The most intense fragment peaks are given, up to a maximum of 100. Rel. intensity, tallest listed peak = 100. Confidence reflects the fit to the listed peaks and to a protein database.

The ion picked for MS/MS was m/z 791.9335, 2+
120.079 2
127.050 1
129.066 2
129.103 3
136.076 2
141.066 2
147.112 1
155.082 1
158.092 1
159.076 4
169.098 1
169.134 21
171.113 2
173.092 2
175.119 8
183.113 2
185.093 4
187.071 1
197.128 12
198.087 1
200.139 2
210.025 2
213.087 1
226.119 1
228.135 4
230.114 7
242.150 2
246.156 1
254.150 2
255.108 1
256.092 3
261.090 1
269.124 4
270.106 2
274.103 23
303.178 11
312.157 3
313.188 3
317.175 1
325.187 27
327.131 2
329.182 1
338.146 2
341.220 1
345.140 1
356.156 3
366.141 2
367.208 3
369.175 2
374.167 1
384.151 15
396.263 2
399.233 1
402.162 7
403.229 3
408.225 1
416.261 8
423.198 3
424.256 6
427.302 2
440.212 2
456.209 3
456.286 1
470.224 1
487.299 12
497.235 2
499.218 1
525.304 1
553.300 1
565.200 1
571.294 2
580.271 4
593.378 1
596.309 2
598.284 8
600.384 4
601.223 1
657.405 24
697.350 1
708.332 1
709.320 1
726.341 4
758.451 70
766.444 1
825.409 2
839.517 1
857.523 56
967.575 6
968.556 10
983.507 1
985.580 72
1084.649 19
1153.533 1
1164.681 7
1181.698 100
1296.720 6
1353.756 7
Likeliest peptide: GATGDPVQVTGLALGAR
Reliability: 0.99
Chemical formula: C67H115N21O23 | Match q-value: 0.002 | Protein match: IPTL-CTERM protein sorting domain-containing protein (MELA_00855, A0A564ZIL9) | Protein positions: 56-72 | Protein's organism: Candidatus Methylomirabilis | Precursor neutral mass: 1581.852 Da | Termini: one end was not made by the enzyme | Order taken from the database: G1-A2
Annotated peaks:
| m/z | ion |
|---|---|
| 1181.70 | y(12) |
| 985.58 | y(10) |
| 758.45 | y(8) |
| 857.52 | y(9) |
| 325.19 | int. PVQ |
| 657.41 | y(7) |
| 274.10 | int. TGD |
| 169.13 | int. PV-CO |
| 1084.65 | y(11) |
| 384.15 | b(5)-H2O |
| 197.13 | int. PV |
| 487.30 | y(5) |
| 303.18 | y(3) |
| 968.56 | y(10)-NH3 |
| 175.12 | y(1) |
| 416.26 | y(4) |
| 598.28 | b(7) |
| 402.16 | b(5) |
| 230.11 | b(3) |
| 1353.76 | y(14) |
| 1164.68 | y(12)-NH3 |
| 424.26 | int. PVQV |
| 1296.72 | y(13) |
| 967.58 | y(10)-H2O |
| 228.14 | int. VQ |
| 269.12 | b(4)-H2O |
| 159.08 | int. TG |
| 600.38 | y(6) |
| 726.34 | b(8) |
| 185.09 | int. DP-CO |
| 580.27 | b(7)-H2O |
| 256.09 | int. TGD-H2O |
| 312.16 | int. DPV |
| 313.19 | int. ALGA |
| 242.15 | int. GLA |
| 129.07 | b(2) |
| 440.21 | int. DPVQ |
| 369.18 | int. GDPV |
| 171.11 | int. GL |
| 270.11 | int. GDP |
| 200.14 | int. VQ-CO |
| 173.09 | int. AT |
| 825.41 | b(9) |
| 141.07 | int. TG-H2O |
| 525.30 | int. PVQVT |
| 155.08 | int. AT-H2O |
| 345.14 | int. ATGD |
| 329.18 | int. QVT |
| 499.22 | b(6) |
| 374.17 | a(5) |
| 709.32 | b(8)-NH3 |
| 246.16 | y(2) |
| 213.09 | int. DP |
| 158.09 | y(1)-NH3 |
| 399.23 | y(4)-NH3 |
| 708.33 | b(8)-H2O |
| 839.52 | y(9)-H2O |

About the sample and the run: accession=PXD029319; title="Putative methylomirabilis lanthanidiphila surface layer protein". Species: Candidatus Methylomirabilis lanthanidiphila. Conditions of this sample: material: enriched S-layer patches from bioreactor enrichment culture; medium: nitrite mineral medium with methane; extract: S-layer enrichment (SDS boiling, ultracentrifugation). Enzymatic digestion was performed using trypsin. Instrument for these spectra: Q Exactive.